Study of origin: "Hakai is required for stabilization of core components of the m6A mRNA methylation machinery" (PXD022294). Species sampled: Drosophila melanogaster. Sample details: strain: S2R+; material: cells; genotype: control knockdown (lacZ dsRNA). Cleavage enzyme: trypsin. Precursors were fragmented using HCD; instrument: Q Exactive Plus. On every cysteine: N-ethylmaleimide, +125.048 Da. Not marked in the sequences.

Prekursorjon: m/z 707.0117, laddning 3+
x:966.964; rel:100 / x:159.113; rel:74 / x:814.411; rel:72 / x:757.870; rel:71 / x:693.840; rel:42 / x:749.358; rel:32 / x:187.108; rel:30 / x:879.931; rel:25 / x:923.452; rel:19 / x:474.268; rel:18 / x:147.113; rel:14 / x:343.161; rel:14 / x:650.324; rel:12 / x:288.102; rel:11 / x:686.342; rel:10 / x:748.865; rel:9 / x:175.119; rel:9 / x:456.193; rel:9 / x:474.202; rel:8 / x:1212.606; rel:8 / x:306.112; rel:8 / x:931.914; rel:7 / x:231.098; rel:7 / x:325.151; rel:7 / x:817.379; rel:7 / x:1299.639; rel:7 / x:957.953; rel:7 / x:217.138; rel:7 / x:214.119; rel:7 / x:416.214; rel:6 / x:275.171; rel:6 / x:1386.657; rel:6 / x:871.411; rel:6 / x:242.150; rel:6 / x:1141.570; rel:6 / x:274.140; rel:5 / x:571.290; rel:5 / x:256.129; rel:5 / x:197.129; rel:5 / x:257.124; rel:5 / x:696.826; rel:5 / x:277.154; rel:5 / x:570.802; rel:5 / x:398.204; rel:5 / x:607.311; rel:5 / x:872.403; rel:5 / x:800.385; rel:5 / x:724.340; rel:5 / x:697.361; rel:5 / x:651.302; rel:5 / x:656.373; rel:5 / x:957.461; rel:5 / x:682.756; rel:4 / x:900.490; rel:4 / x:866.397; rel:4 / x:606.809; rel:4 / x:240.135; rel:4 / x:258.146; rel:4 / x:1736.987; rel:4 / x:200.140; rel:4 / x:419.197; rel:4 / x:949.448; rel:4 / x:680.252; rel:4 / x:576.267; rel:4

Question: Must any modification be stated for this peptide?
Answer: None to report.

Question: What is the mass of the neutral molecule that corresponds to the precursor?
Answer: 2118.013 Da, from (m/z − 1.00728) × 3.

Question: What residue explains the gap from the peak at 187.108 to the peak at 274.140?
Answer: Taking the difference yields 87.032, in agreement with serine (S), residue mass 87.032.

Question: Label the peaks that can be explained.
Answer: 147.113 -> y1; 159.113 -> a2; 187.108 -> b2; 242.150 -> int(IQ); 256.129 -> b3-H2O; 257.124 -> int(GAQ); 258.146 -> y2-NH3; 274.140 -> b3; 275.171 -> y2; 288.102 -> int(SSM-H2O); 306.112 -> int(SSM); 343.161 -> b4-H2O; 416.214 -> int(IQSS); 419.197 -> int(SSMI); 474.202 -> b5-H2O; 474.268 -> y5; 571.290 -> y12++; 606.809 -> y13++; 607.311 -> y13++ iso1; 650.324 -> y14++; 693.840 -> y15++; 748.865 -> y16-H2O++; 749.358 -> y16-NH3++; 757.870 -> y16++; 800.385 -> y8; 814.411 -> y17++; 871.411 -> y18-NH3++; 879.931 -> y18++; 923.452 -> y19++; 957.953 -> y20-H2O++; 966.964 -> y20++; 1141.570 -> y12; 1212.606 -> y13; 1299.639 -> y14

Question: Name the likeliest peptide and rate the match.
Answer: SVSSMIQSSAGGARPNDAGAQK [99%]

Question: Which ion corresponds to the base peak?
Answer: The ion at m/z 966.964 is y20++, corresponding to the last 20 residues (SSMIQSSAGGARPNDAGAQK), charge 2+.

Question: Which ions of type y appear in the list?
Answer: y1, y2, y5, y8, y12, y13, y14, y15, y16, y17, y18, y19 and y20.

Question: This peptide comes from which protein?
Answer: Rhea, isoform B (rhea, Q9VSL8), residues 1936 to 1957; it is shared, with other genes numbering 1.

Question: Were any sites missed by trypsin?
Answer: It has none.